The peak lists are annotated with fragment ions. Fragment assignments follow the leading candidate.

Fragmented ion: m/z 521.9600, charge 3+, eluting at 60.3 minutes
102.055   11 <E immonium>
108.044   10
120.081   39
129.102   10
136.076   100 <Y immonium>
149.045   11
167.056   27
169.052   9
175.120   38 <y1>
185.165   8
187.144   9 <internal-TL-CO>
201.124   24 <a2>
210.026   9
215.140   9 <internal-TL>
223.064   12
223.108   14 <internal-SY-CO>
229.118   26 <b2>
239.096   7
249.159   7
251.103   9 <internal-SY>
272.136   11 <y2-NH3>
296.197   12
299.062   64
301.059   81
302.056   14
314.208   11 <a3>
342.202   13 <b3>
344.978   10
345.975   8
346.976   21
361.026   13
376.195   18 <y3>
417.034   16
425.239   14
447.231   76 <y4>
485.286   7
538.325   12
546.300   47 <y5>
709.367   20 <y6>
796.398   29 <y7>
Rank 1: VELVTLLSYVASNR - 90%
PTMs: none | Molecular formula: C70H118N18O22 | Calculated monoisotopic mass: 1562.8668 Da | Precursor mass error: -5.5 ppm | Matched intensity: 52% | Backbone bonds with an ion: 8 of 13 | Protein: Dynein regulatory complex protein 10 (IQCD, Q96DY2) | Taxon: Homo sapiens | Precursor neutral mass: 1562.858 Da | Stretches of unproven order: V1-E2, V4-L7, S12-N13

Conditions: The sample material stems from Homo sapiens. Conditions of this sample: material: ejaculated spermatozoa. Proteolysis was carried out with trypsin. The method of fragmentation was HCD.